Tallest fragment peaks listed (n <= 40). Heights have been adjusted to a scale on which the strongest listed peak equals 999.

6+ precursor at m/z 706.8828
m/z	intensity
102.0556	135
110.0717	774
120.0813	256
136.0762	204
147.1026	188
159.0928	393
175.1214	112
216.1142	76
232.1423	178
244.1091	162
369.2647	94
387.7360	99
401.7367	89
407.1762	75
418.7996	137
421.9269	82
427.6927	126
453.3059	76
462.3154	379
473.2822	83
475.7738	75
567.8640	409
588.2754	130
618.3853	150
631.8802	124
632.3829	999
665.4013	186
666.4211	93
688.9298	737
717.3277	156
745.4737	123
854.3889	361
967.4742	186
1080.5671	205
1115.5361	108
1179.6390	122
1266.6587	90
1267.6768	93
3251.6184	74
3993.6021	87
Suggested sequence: (+304.21)-K(+304.21)VSPNELILGWYATGHDITEHSVLIHEYYSR (near certain, 99%)
Mods: a TMTpro tag on the N-terminus and a TMTpro tag on K1
Elemental formula: C182[13C]14H297N45[15N]4O55
Mass error: +5.4 ppm
Matched intensity: 76%
Cleavages seen: 15 of 30
Organism: Mus musculus
Measured neutral mass: 4235.253 Da
Order not shown by the fragments: P4-N5, L9-H21, Y28-S30
Peaks accounted for: 102.0556 imm. E | 110.0717 imm. H | 136.0762 imm. Y | 159.0928 imm. W | 175.1214 y1 | 216.1142 int(GW-CO) | 244.1091 int(GW) | 369.2647 b1++ | 407.1762 int(GWY) | 418.7996 b2++ | 427.6927 y6++ | 453.3059 b3-H2O++ | 462.3154 b3++ | 567.8640 b5++ | 588.2754 y4 | 632.3829 b6++ | 688.9298 b7++ | 717.3277 y5 | 745.4737 b8++ | 854.3889 y6 | 967.4742 y7 | 1080.5671 y8 | 1179.6390 y9 | 1266.6587 y10

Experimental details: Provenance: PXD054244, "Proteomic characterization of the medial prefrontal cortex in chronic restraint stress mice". The biological material was derived from Mus musculus. Experimental condition: material: medial prefrontal cortex. For digestion, trypsin was used. The instrument in this experiment was Orbitrap Fusion Lumos.